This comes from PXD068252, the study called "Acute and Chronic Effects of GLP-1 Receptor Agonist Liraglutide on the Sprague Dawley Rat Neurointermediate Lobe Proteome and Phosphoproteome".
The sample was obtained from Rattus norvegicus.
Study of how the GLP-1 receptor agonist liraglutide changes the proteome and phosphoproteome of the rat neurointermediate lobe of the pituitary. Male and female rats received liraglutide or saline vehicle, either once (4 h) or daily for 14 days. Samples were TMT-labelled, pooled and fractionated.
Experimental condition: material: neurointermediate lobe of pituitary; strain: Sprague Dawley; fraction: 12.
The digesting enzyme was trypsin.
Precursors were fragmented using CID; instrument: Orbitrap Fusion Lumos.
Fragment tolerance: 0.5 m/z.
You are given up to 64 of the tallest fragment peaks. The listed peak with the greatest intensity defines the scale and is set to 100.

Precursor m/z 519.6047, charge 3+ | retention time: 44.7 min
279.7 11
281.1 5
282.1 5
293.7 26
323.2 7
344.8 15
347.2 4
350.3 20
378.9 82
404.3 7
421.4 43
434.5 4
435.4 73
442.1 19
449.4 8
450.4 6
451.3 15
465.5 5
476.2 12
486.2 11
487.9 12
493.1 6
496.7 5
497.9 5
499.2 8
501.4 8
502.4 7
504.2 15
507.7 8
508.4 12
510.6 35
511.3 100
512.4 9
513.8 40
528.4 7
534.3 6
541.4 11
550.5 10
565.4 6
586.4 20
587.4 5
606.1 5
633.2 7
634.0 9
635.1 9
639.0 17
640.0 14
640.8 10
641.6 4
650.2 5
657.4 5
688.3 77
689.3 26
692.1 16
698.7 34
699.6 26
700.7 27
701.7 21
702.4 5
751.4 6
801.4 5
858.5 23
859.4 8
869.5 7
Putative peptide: (+304.21)-SGHLGLPDEGN(+0.98)R (highly likely)
Modified residues: a TMTpro tag on the N-terminus and deamidation on N11 | Elemental formula: C59[13C]7H106N18[15N]2O23 | Monoisotopic mass: 1555.7915 Da | Precursor error: +0.5 ppm | Explained intensity: 50% | Bond coverage: 8 of 11 | Precursor neutral mass: 1555.792 Da
Peak labels: 378.9 is b(5)^2; 688.3 is y(6); 435.4 is b(6)^2; 421.4 is a(2); 513.8 is p-18^3; 689.3 is y(6) 13C; 293.7 is b(3)^2; 858.5 is y(8); 586.4 is b(3); 350.3 is b(4)^2; 692.1 is b(11)^2; 344.8 is y(6)^2; 476.2 is y(4); 486.2 is y(9)^2; 541.4 is b(8)^2; 449.4 is b(2); 859.4 is y(8) 13C; 869.5 is b(6); 587.4 is b(3) 13C; 606.1 is b(9)^2; 801.4 is y(7); 347.2 is y(3)